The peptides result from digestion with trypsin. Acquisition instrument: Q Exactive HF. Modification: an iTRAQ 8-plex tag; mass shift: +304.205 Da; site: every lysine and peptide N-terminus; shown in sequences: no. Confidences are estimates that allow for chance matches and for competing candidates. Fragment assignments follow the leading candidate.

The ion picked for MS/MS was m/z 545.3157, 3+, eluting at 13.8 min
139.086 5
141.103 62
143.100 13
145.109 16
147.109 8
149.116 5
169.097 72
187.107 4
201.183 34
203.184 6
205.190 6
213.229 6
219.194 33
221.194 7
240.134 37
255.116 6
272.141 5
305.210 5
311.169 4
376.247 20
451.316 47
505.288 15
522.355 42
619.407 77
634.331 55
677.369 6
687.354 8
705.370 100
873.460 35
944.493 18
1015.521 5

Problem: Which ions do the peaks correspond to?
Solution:
mz,ion
141.103,internal-AP-CO
169.097,internal-AP
240.134,internal-APA
305.210,tag ion
311.169,internal-APAA
376.247,b1
451.316,y1
505.288,b2
522.355,y2
619.407,y3
634.331,b3
677.369,a4
687.354,b4-H2O
705.370,b4
873.460,b6
944.493,b7
1015.521,b8

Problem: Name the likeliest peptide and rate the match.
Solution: AEEAPAAAPAK 99%

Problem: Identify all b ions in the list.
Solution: b1, b2, b3, b4, b6, b7 and b8.

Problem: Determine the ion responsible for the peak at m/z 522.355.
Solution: That peak, m/z 522.355, is y2: the last 2 residues (AK), charge 1+.